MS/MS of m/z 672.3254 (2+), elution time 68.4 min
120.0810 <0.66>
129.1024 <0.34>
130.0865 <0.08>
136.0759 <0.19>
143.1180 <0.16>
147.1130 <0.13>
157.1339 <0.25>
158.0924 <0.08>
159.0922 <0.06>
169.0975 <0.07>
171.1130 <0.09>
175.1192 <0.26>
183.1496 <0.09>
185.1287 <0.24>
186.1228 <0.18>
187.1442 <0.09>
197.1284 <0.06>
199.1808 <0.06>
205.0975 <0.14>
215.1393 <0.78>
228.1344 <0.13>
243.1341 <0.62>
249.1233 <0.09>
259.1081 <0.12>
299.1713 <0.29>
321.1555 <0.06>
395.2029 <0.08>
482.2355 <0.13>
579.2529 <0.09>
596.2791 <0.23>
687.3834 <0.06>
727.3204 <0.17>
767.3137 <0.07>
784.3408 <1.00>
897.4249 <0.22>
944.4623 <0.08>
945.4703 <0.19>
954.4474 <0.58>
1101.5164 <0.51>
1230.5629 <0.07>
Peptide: LEFGLGMNSGYR
Probability: 99%
Close rivals: none close
Chemical formula: C59H90N16O18S
Theoretical neutral mass: 1342.6340 Da
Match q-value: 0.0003
From protein: Outer membrane protein assembly factor BamA (TDE_2601, Q73JH4)
Location: 551-562
Neutral mass: 1342.636 Da
Ions assigned: 120.08: immonium F, 136.08: immonium Y, 143.12: int(GL-CO), 158.09: y1-NH3, 171.11: int(GL), 175.12: y1, 205.10: int(FG), 215.14: a2, 228.13: int(GLG), 243.13: b2, 321.16: y2-NH3, 395.20: y3, 482.24: y4, 579.25: y5-NH3, 596.28: y5, 727.32: y6, 767.31: y7-NH3, 784.34: y7, 897.42: y8, 954.45: y9, 1101.52: y10, 1230.56: y11

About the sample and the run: The sample material stems from Treponema denticola ATCC 35405. Recorded for this sample: strain: ATCC 35405. Cleaved with trypsin. Spectra were acquired by HCD fragmentation; the instrument was Q Exactive.